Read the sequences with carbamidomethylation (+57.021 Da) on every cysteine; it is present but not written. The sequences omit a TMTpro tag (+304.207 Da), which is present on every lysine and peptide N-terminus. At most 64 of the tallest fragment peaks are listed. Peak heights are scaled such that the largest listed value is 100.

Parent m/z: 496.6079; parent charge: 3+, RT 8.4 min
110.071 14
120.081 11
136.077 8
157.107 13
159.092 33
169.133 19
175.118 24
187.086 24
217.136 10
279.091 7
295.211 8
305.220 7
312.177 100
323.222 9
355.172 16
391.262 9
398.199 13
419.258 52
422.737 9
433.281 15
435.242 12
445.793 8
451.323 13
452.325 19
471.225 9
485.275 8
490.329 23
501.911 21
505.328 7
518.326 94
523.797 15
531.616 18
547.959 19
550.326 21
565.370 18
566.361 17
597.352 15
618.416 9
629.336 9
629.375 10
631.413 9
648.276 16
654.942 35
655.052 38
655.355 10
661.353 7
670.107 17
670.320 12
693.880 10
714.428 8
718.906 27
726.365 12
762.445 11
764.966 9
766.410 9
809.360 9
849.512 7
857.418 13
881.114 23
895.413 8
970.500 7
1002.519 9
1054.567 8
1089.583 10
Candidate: NVIMWLDHR
Confidence: secure
Modified residues: only the fixed ones | Elemental formula: C61[13C]7H107N17[15N]2O16S | Monoisotopic mass: 1486.8039 Da | Explained intensity: 39% | Backbone bonds with an ion: 6 of 8 | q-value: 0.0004
Ions assigned:
110.071 → immonium H
157.107 → y1-H2O
159.092 → immonium W
175.118 → y1
312.177 → y2
355.172 → y5-NH3^2
391.262 → a1
419.258 → b1
490.329 → a2
518.326 → b2
631.413 → b3
726.365 → y5
762.445 → b4
857.418 → y6
970.500 → y7

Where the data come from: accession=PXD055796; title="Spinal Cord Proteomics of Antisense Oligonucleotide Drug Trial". The sample derives from Homo sapiens. Sample conditions: run type: fraction series; material: spinal cord tissue; extract: high-pH reversed-phase peptide fraction; fraction: 23. The digestion used trypsin. Peptides were fragmented with HCD and the spectra were recorded on Orbitrap Astral.